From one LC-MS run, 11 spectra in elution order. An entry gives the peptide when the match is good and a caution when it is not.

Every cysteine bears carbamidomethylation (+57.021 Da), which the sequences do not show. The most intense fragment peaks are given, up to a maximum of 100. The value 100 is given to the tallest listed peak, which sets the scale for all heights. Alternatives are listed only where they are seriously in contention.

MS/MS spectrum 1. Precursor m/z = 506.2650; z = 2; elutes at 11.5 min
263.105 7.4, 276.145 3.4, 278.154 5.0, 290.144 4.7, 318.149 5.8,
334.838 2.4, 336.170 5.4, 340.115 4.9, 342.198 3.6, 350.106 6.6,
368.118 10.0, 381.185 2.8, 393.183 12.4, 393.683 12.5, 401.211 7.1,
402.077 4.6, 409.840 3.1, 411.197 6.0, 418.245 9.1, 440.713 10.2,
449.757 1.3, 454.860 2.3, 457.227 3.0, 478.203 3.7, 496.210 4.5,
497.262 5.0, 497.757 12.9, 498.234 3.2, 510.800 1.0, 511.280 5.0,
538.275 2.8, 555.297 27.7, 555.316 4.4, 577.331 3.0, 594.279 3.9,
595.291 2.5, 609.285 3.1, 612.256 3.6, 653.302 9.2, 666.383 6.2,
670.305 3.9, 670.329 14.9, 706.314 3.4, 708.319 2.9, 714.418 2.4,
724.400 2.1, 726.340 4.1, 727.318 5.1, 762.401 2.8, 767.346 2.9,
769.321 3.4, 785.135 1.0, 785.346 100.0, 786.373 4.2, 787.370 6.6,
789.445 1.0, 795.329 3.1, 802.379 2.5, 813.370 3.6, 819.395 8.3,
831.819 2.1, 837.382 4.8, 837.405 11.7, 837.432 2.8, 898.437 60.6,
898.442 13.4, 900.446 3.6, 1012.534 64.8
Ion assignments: 290.144 = y2 +DR | 418.245 = y3 +K | 555.297 = y4 +H | 278.154 = y4++ | 670.329 = y5 +D | 785.346 = y6 +D | 393.183 = y6++ | 898.437 = y7 +L | 342.198 = b3 +ILD | 457.227 = b4 +D | 594.279 = b5 +H | 837.405 = b7 +KD | 401.211 = y3-NH3 | 538.275 = y4-NH3 | 653.302 = y5-NH3 | 767.346 = y6-H2O | 440.713 = y7-H2O++ | 819.395 = b7-H2O | 497.262 = p-H2O++ | 497.757 = p-NH3++ | 368.118 = int(DDH) | 381.185 = int(DHK) | 496.210 = int(DDHK) | 393.683 = y6++ isotope
Proposed peptide: ILDDHKDR
Assignment confidence: near certain, 99%

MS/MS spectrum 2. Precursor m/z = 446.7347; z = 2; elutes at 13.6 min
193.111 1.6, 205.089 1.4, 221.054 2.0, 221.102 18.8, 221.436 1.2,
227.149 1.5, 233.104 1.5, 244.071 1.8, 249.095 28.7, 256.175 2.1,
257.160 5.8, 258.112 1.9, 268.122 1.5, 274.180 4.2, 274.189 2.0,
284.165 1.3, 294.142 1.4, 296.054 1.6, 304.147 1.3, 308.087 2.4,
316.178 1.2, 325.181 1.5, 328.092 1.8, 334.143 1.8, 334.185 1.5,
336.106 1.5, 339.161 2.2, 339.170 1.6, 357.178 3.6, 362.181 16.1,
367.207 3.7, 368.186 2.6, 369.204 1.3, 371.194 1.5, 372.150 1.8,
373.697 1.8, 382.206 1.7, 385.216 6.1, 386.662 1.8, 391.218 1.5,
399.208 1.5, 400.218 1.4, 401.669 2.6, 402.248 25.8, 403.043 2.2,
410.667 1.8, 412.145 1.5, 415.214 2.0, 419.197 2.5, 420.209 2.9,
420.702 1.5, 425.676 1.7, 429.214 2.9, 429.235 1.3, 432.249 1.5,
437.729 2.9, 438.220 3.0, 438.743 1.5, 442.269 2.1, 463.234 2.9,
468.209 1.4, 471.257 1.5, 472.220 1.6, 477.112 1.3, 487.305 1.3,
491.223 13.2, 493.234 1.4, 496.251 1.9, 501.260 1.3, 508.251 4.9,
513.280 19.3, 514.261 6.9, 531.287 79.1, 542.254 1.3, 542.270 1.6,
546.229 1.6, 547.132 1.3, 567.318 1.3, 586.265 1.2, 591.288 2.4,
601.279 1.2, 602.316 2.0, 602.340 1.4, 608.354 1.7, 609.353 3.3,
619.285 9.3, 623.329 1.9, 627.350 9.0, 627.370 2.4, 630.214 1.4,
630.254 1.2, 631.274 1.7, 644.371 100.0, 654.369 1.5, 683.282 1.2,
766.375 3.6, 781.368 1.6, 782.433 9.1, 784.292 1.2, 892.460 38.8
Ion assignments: 274.189 = y2 +VR | 402.248 = y3 +Q | 531.287 = y4 +E | 644.371 = y5 +L | 391.218 = y6++ +H | 249.095 = b2 +(pyro)-EH | 362.181 = b3 +L | 491.223 = b4 +E | 619.285 = b5 +Q | 256.175 = y2-H2O | 257.160 = y2-NH3 | 385.216 = y3-NH3 | 513.280 = y4-H2O | 514.261 = y4-NH3 | 627.350 = y5-NH3 | 601.279 = b5-H2O | 221.102 = a2 | 334.185 = a3 | 591.288 = a5 | 437.729 = p-H2O++ | 438.220 = p-NH3++ | 892.460 = p | 357.178 = int(EQV) | 371.194 = int(LEQ) | 508.251 = int(HLEQ)
Proposed peptide: (pyro)-EHLEQVR
Assignment confidence: very likely, 90%

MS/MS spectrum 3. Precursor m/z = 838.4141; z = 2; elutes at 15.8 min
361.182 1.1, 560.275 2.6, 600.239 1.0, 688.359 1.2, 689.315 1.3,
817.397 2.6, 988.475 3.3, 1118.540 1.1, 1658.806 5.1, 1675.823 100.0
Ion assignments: 361.182 = y3 +DAR | 560.275 = y5 +QA | 689.315 = y6 +E | 988.475 = y9 +EGI | 688.359 = b6 | 817.397 = b7 +E | 1675.823 = p
Proposed peptide: KQTTTQEGIEQADAR
Assignment confidence: very likely, 90%

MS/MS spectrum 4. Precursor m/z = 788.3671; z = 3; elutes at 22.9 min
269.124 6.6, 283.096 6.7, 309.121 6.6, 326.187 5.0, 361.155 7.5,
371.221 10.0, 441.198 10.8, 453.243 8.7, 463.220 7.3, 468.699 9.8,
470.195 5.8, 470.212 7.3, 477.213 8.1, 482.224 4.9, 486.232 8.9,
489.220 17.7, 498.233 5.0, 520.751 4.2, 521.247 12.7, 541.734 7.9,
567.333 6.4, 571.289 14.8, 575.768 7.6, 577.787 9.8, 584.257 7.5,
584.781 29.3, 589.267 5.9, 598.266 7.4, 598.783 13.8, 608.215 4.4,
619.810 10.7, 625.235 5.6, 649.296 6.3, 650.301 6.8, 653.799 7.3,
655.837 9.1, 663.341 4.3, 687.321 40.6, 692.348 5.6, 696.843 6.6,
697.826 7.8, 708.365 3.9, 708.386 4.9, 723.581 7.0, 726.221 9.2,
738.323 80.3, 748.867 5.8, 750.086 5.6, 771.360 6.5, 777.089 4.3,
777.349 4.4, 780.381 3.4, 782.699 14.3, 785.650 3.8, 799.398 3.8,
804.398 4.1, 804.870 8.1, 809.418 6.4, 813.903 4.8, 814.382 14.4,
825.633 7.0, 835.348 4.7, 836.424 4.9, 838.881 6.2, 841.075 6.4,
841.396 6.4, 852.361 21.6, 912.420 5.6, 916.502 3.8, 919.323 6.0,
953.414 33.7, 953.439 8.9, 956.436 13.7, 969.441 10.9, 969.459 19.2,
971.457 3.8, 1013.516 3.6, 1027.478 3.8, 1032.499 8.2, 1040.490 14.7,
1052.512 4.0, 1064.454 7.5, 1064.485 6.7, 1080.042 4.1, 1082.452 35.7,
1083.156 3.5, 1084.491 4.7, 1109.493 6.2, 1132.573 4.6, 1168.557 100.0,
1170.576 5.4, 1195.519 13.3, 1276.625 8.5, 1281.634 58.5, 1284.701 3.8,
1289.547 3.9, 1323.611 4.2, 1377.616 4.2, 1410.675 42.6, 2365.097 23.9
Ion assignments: 470.212 = y3 +CYK | 584.257 = y4 +N | 738.323 = y6 +PG | 852.361 = y7 +N | 953.414 = y8 +T | 477.213 = y8++ | 1082.452 = y9 +E | 541.734 = y9++ | 1195.519 = y10 +I | 598.266 = y10++ | 1323.611 = y11 +Q | 697.826 = y12++ +A | 838.881 = y16++ | 489.220 = b4 | 687.321 = b6 +PT | 841.396 = b8 +PG | 912.420 = b9 +A | 969.459 = b10 +G | 1040.490 = b11 +A | 520.751 = b11++ | 1168.557 = b12 +Q | 584.781 = b12++ | 1281.634 = b13 +I | 1410.675 = b14 +E | 1027.478 = b20++ | 361.155 = y6-NH3++ | 835.348 = y7-NH3 | 468.699 = y8-NH3++ | 1064.454 = y9-H2O | 589.267 = y10-H2O++ | 653.799 = y11-NH3++ | 1377.616 = y12-NH3 | 575.768 = b12-H2O++ | 696.843 = b14-H2O++ | 804.398 = b16-H2O++ | 804.870 = b16-NH3++ | 782.699 = p-NH3+++ | 269.124 = int(NPG)
Proposed peptide: TCARPTPGAGAQIETNPGNCYK
Assignment confidence: near certain, 99%

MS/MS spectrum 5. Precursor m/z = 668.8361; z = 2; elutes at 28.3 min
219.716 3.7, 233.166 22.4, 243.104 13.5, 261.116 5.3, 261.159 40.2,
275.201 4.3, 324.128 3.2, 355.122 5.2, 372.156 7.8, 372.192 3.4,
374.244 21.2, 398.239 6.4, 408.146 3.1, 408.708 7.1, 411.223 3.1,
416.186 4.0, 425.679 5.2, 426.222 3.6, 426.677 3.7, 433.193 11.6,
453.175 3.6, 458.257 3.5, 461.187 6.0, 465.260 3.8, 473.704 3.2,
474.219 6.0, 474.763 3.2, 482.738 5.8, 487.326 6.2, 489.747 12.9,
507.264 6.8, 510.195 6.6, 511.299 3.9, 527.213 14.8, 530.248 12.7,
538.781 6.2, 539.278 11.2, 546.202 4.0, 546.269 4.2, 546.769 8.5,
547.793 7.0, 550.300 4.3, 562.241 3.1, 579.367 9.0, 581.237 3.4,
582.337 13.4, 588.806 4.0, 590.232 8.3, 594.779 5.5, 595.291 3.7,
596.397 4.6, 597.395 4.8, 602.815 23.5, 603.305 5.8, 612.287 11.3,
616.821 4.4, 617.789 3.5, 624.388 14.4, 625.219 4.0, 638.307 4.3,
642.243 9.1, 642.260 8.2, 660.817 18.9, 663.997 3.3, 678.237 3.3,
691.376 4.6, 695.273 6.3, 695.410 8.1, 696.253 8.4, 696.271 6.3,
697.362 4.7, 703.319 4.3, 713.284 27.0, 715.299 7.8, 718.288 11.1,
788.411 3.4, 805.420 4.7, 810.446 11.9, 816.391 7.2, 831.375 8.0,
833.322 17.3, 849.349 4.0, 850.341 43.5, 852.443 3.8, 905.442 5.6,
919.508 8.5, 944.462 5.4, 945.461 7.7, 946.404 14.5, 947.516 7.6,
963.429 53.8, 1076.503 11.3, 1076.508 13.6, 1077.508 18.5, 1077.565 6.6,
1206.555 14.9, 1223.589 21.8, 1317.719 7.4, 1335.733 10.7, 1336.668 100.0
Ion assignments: 261.116 = y2 +QN | 527.213 = y4 +HE | 642.243 = y5 +D | 713.284 = y6 +A | 850.341 = y7 +H | 425.679 = y7++ | 963.429 = y8 +L | 1076.508 = y9 +I | 1223.589 = y10 +F | 612.287 = y10++ | 261.159 = b2 +IF | 374.244 = b3 +I | 487.326 = b4 +L | 624.388 = b5 +H | 810.446 = b7 +AD | 947.516 = b8 +H | 538.781 = b9++ +E | 602.815 = b10++ +Q | 372.156 = y3-H2O | 510.195 = y4-NH3 | 625.219 = y5-NH3 | 695.273 = y6-H2O | 696.253 = y6-NH3 | 833.322 = y7-NH3 | 946.404 = y8-NH3 | 473.704 = y8-NH3++ | 530.248 = y9-NH3++ | 1206.555 = y10-NH3 | 465.260 = b8-H2O++ | 233.166 = a2 | 919.508 = a8 | 1336.668 = p | 324.128 = int(HAD) | 453.175 = int(ADHE) | 461.187 = int(HADH) | 511.299 = int(FILH)
Proposed peptide: IFILHADHEQN
Assignment confidence: near certain, 99%

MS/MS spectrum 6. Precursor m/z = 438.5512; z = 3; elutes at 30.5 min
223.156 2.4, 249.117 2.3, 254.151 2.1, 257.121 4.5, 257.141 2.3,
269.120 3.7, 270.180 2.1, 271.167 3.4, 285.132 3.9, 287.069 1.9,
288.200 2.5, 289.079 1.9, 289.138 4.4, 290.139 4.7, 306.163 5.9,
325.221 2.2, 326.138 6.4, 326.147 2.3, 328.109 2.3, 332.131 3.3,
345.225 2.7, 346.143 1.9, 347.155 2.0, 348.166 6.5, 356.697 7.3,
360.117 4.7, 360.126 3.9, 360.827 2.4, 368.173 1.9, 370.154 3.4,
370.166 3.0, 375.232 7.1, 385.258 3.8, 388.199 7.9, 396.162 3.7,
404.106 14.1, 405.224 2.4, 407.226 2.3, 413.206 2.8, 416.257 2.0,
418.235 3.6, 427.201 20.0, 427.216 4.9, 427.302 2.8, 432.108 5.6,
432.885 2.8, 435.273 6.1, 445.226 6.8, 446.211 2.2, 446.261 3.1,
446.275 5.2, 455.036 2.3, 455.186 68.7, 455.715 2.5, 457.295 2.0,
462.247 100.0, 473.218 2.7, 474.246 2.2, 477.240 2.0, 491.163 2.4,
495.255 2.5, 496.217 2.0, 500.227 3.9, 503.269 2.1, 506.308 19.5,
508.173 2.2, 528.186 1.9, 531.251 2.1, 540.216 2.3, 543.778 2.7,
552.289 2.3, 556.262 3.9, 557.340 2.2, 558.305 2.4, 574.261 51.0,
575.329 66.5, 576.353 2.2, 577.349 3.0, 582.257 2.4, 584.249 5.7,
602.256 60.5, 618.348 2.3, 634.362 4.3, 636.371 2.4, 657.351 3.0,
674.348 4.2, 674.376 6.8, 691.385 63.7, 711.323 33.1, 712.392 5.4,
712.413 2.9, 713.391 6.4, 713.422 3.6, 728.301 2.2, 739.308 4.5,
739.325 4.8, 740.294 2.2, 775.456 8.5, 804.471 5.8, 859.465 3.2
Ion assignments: 306.163 = y2 +MR | 405.224 = y3 +V | 462.247 = y4 +G | 575.329 = y5 +I | 712.392 = y6 +H | 356.697 = y6++ | 859.465 = y7 +F | 269.120 = b3 +QT(-h2o)G | 326.147 = b4 +G | 455.186 = b5 +E | 602.256 = b6 +F | 739.308 = b7 +H | 370.166 = b7++ | 289.138 = y2-NH3 | 388.199 = y3-NH3 | 445.226 = y4-NH3 | 558.305 = y5-NH3 | 584.249 = b6-H2O | 446.211 = b9-H2O++ | 574.261 = a6 | 432.885 = p-NH3+++ | 270.180 = int(IGV) | 285.132 = int(FH)
Proposed peptide: QT(-h2o)GGEFHIGVMR
Assignment confidence: toss-up, 50%
Not ruled out: QTGGE(-h2o)FHIGVMR [long shot, 35%]; none of these [long shot, 15%]
The peaks do not settle the modification site.

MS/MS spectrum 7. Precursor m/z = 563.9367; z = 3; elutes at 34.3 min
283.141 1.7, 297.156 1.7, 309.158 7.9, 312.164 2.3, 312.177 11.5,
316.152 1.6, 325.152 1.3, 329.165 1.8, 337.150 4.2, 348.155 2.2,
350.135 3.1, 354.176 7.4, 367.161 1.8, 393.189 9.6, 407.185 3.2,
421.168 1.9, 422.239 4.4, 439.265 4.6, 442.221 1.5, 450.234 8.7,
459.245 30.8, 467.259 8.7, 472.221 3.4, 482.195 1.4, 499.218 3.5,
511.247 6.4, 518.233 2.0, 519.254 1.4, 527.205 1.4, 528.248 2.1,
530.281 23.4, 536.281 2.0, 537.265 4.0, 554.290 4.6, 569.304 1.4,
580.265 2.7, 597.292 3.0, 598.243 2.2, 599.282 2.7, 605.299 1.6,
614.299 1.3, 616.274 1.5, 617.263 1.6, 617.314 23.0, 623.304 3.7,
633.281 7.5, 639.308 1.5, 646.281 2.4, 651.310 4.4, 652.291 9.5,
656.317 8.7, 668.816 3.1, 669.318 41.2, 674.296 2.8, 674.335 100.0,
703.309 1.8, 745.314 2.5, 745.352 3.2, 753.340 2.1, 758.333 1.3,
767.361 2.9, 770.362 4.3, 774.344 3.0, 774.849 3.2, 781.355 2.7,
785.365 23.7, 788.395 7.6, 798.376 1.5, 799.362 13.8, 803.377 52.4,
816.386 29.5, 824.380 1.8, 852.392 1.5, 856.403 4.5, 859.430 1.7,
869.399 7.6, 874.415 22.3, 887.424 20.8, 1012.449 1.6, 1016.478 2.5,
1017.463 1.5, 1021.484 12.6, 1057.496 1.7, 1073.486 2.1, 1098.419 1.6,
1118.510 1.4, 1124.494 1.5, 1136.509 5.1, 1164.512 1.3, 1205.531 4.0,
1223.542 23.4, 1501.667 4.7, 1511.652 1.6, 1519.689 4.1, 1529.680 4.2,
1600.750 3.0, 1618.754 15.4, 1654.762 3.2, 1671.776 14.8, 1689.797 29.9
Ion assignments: 312.177 = y2 +HR | 459.245 = y3 +F | 530.281 = y4 +A | 617.314 = y5 +S | 309.158 = y5++ | 674.335 = y6 +G | 803.377 = y7 +E | 874.415 = y8 +A | 1021.484 = y9 +F | 511.247 = y9++ | 1136.509 = y10 +D | 1223.542 = y11 +S | 668.816 = y12++ +L | 1519.689 = y14 +S(-h2o)N | 1618.754 = y15 +V | 354.176 = b4 | 467.259 = b5 +L | 554.290 = b6 +S | 669.318 = b7 +D | 816.386 = b8 +F | 887.424 = b9 +A | 1073.486 = b11 +EG | 442.221 = y3-NH3 | 785.365 = y7-H2O | 393.189 = y7-H2O++ | 856.403 = y8-H2O | 1205.531 = y11-H2O | 1501.667 = y14-H2O | 1600.750 = y15-H2O | 337.150 = b4-NH3 | 450.234 = b5-NH3 | 536.281 = b6-H2O | 537.265 = b6-NH3 | 651.310 = b7-H2O | 652.291 = b7-NH3 | 798.376 = b8-H2O | 799.362 = b8-NH3 | 439.265 = a5 | 788.395 = a8 | 859.430 = a9 | 1689.797 = p | 283.141 = int(VS(-h2o)N) | 297.156 = int(S(-h2o)NL) | 316.152 = int(LSD) | 348.155 = int(FAE) | 350.135 = int(SDF) | 421.168 = int(SDFA)
Proposed peptide: AVS(-h2o)NLSDFAEGSAFHR
Assignment confidence: very likely, 85%
Not ruled out: none of these [long shot, 15%]

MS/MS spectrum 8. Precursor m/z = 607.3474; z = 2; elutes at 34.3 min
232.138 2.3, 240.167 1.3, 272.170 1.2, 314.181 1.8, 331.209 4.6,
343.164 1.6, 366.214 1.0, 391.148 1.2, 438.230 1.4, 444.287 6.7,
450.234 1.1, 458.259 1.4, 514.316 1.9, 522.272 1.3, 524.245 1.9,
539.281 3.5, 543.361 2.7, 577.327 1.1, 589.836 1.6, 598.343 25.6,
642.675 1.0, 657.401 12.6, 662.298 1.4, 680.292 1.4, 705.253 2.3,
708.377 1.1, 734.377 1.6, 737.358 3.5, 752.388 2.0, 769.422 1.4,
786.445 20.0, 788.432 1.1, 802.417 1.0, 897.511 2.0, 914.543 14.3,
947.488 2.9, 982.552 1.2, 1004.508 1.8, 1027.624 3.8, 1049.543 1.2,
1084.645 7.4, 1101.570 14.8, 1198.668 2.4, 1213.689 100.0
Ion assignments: 232.138 = y2 +GR | 331.209 = y3 +V | 444.287 = y4 +I | 543.361 = y5 +V | 657.401 = y6 +N | 786.445 = y7 +E | 914.543 = y8 +K | 1027.624 = y9 +L | 514.316 = y9++ | 1084.645 = y10 +G | 982.552 = b9 | 314.181 = y3-NH3 | 769.422 = y7-NH3 | 897.511 = y8-NH3 | 539.281 = b5-H2O | 752.388 = b7-H2O | 598.343 = p-H2O++ | 1213.689 = p
Proposed peptide: EGLKENVIVGR
Assignment confidence: near certain, 99%

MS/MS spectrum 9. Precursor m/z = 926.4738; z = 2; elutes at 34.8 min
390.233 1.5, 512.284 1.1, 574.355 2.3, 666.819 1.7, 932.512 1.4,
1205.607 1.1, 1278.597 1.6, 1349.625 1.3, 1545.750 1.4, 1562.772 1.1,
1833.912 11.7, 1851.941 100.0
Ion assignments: 390.233 = y4 | 574.355 = y6 +AI | 932.512 = y10 | 512.284 = b6 | 1278.597 = b14 | 1349.625 = b15 +A | 1545.750 = b17-H2O | 1851.941 = p
Proposed peptide: QIAGAALGTDGSVDAITAAK with a sodium ion in place of a proton (+21.982 Da) (unlocalised)
Assignment confidence: toss-up, 40%
Not ruled out: none of these [toss-up, 60%]

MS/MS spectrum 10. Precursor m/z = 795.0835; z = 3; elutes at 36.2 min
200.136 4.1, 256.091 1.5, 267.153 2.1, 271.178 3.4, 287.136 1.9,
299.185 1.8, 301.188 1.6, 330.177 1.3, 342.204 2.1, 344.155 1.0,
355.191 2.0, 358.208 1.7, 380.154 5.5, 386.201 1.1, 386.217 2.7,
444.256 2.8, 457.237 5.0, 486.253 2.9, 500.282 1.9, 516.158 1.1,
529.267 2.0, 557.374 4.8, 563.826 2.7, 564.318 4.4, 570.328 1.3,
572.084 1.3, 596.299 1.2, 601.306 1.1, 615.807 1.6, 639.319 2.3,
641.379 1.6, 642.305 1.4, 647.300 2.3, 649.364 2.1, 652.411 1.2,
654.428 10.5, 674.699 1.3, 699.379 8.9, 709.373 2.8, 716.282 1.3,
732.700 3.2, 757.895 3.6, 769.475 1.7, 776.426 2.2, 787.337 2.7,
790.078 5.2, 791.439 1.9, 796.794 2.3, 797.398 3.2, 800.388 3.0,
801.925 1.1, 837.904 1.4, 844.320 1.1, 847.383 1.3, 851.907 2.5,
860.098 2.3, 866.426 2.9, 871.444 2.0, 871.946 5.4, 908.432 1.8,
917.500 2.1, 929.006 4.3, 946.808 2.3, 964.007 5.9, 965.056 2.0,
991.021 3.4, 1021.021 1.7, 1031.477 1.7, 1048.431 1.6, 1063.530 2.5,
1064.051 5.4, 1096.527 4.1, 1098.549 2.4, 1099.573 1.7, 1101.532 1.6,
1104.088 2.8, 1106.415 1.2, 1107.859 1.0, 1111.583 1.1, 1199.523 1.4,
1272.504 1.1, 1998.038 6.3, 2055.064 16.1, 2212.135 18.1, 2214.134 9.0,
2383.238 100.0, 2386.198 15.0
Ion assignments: 557.374 = y5 | 654.428 = y6 +P | 699.379 = y12++ | 871.946 = y15++ +MVD | 964.007 = y17++ +AL | 1998.038 = y18 +A | 2055.064 = y19 +G | 709.373 = y20+++ +A | 386.201 = b5 | 457.237 = b6 +A | 271.178 = y2-NH3 | 991.021 = y18-NH3++ | 1098.549 = y21-NH3++ | 358.208 = a5 | 2383.238 = p
Proposed peptide: GISAGAALMVDRDN(deam)DKNPVVALR
Assignment confidence: toss-up, 45%
Not ruled out: GISAGAALMVDRDNDKN(deam)PVVALR [toss-up, 40%]; none of these [long shot, 15%]
The peaks do not settle the modification site.

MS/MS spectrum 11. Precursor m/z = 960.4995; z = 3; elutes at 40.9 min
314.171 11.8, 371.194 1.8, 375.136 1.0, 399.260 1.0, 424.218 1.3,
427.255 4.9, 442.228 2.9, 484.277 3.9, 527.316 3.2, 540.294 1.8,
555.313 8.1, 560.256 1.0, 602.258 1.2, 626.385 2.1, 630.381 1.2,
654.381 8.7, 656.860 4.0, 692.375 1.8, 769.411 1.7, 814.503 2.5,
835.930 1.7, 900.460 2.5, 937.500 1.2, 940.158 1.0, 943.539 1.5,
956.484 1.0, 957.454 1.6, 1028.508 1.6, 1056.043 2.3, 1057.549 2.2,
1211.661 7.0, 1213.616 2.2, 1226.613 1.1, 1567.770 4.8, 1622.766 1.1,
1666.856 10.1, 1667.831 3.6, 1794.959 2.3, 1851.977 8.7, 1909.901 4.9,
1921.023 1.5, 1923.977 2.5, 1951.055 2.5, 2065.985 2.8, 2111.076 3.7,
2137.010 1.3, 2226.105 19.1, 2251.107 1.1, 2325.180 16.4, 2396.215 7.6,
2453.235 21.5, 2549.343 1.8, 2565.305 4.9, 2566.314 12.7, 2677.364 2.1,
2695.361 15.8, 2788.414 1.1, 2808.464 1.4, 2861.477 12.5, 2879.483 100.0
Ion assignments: 630.381 = y6 | 814.503 = y8 +AL | 943.539 = y9 +E | 1211.661 = y12 +GT(-h2o)Q | 656.860 = y13++ +T | 692.375 = y14++ +A | 1666.856 = y17 +PAD | 1794.959 = y18 +K | 1851.977 = y19 +G | 1951.055 = y20 +V | 2111.076 = y21 +C | 1056.043 = y21++ | 2226.105 = y22 +D | 2325.180 = y23 +V | 2396.215 = y24 +A | 2453.235 = y25 +G | 2566.314 = y26 +L | 2695.361 = y27 +E | 2808.464 = y28 +L | 314.171 = b3 +ALE | 427.255 = b4 +L | 484.277 = b5 +G | 555.313 = b6 +A | 654.381 = b7 +V | 769.411 = b8 +D | 1028.508 = b10 +CV | 1213.616 = b12 +GK | 1567.770 = b16 | 2065.985 = b21 | 2137.010 = b22 +A | 2677.364 = y27-H2O | 399.260 = a4 | 527.316 = a6 | 626.385 = a7 | 2879.483 = p | 371.194 = int(ELGA) | 442.228 = int(QEAL)
Proposed peptide: ALELGAVDCVGKPADATGT(-h2o)QEALAEIVAK
Assignment confidence: likely, 70%
Not ruled out: ALELGAVDCVGKPADAT(-h2o)GTQEALAEIVAK [long shot, 10%]; none of these [long shot, 20%]
The peaks do not settle the modification site.

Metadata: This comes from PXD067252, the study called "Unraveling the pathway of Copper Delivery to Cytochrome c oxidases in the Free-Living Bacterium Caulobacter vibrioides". The sample originates from Caulobacter vibrioides NA1000. Sample conditions: strain: NA1000; material: whole cells. Proteins were cut into peptides with trypsin. Spectra were acquired on timsTOF Pro.